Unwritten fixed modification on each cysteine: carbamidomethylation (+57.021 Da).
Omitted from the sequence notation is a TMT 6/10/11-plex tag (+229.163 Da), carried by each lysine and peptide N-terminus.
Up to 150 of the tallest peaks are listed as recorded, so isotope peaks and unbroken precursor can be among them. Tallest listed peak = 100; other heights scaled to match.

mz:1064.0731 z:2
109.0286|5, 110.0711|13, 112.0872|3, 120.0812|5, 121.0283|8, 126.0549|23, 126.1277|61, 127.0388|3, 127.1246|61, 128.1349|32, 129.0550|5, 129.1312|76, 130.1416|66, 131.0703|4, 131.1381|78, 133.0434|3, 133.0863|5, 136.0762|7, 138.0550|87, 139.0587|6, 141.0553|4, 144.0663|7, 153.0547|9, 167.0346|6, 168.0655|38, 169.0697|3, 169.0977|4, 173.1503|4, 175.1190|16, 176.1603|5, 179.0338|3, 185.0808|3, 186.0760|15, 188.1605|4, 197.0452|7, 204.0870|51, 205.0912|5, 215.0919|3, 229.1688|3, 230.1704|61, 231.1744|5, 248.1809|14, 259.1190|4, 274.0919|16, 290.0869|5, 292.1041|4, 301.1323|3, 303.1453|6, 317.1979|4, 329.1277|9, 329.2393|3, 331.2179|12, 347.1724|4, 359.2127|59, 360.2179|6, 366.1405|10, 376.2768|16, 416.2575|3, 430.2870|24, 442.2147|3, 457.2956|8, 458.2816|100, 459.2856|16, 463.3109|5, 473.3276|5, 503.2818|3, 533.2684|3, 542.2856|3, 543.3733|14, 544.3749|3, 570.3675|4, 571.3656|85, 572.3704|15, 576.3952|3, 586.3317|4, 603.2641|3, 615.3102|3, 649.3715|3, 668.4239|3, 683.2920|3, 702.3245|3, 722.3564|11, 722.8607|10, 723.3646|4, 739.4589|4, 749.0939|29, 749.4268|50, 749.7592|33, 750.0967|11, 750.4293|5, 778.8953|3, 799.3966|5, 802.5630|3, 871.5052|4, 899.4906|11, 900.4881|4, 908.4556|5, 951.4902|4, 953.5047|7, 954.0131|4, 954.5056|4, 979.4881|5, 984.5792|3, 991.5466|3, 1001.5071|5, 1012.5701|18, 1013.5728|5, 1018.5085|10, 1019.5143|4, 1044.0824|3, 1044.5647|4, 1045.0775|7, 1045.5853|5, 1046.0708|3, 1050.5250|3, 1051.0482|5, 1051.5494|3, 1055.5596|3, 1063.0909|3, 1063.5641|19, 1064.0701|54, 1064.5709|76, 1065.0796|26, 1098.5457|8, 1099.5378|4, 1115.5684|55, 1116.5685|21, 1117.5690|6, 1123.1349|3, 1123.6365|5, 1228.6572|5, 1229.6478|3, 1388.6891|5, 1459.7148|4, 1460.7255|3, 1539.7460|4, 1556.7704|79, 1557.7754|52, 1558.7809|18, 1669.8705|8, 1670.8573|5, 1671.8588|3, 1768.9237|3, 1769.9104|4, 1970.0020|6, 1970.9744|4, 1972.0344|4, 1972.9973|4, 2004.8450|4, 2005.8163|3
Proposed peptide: EVIPACLPPPNYMVAAR
Certainty: 0.99
Modifications: only the fixed ones | Precursor error: +4.6 ppm | Organism: Bos taurus | Precursor neutral mass: 2126.132 Da
Assigned peaks:
112.0872,imm R-NH3
126.1277,tag reporter
127.1246,tag reporter
128.1349,tag reporter
129.1312,tag reporter
130.1416,tag reporter
131.1381,tag reporter
133.0434,imm C(cam)
136.0762,imm Y
169.0977,internal PA
175.1190,y1
230.1704,cleaved tag
231.1744,cleaved tag 13C
317.1979,y3
329.1277,internal PAC
331.2179,a1
359.2127,b1
360.2179,b1 13C
416.2575,y4
430.2870,a2
442.2147,internal IPAC
458.2816,b2
459.2856,b2 13C
543.3733,a3
544.3749,a3 13C
571.3656,b3
572.3704,b3 13C
603.2641,internal PPNYM
668.4239,b4
702.3245,internal PPNYMV
739.4589,b5
778.8953,y14²⁺
899.4906,b6
900.4881,b6 13C
984.5792,a7
1001.5071,y9-NH3
1012.5701,b7
1013.5728,b7 13C
1018.5085,y9
1019.5143,y9 13C
1055.5596,parent-NH3²⁺
1064.0701,parent²⁺
1064.5709,parent²⁺ 13C
1065.0796,parent²⁺ 13C2
1098.5457,y10-NH3
1115.5684,y10
1116.5685,y10 13C
1117.5690,y10 13C2
1228.6572,y11
1388.6891,y12
1459.7148,y13
1460.7255,y13 13C
1539.7460,y14-NH3
1556.7704,y14
1557.7754,y14 13C
1558.7809,y14 13C2
1669.8705,y15
1768.9237,y16

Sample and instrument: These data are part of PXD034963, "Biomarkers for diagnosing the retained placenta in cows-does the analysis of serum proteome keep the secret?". Organism: Bos taurus. Experimental condition: material: serum; time: 12-24 h after calving; mixed groups: retained placenta and physiologic puerperium samples plus pooled internal standard. Enzymatic digestion was performed using trypsin. Instrument of acquisition: Q Exactive.